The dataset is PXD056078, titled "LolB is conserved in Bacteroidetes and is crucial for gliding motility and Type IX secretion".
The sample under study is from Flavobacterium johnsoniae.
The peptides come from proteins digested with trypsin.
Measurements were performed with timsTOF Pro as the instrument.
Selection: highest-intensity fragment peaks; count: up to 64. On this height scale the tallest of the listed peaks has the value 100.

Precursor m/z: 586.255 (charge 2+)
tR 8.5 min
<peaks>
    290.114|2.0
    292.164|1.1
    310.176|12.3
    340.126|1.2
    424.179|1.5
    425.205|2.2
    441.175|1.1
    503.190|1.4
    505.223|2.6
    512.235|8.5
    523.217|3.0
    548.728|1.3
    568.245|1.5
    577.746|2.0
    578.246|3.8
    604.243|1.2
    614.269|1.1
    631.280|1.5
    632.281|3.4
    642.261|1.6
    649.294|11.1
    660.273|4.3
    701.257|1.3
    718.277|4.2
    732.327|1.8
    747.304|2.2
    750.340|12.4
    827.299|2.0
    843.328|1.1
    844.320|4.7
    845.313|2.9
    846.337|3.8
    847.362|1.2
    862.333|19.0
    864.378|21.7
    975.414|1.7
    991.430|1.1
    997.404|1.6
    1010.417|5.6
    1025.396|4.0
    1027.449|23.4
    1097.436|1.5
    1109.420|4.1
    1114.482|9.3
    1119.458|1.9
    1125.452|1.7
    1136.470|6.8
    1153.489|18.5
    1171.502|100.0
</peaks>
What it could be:
  GSYNTHSDYK (secure)
Calculated mass: 1170.4942 Da
Explained intensity: 82%
Labelled peaks: 290.114: b3-H2O; 292.164: y2-H2O; 310.176: y2; 340.126: HSD internal; 424.179: y7-NH3 2+; 425.205: y3; 441.175: THSD internal; 503.190: HSDY internal; 505.223: y8-H2O 2+; 512.235: y4; 523.217: b5; 577.746: precursor-NH3 2+; 631.280: y5-H2O; 632.281: a6; 642.261: b6-H2O; 649.294: y5; 660.273: b6; 732.327: y6-H2O; 747.304: b7; 750.340: y6; 844.320: b8-H2O; 845.313: b8-NH3; 847.362: y7-NH3; 862.333: b8; 864.378: y7; 997.404: a9; 1010.417: y8-NH3; 1025.396: b9; 1027.449: y8; 1114.482: y9; 1171.502: precursor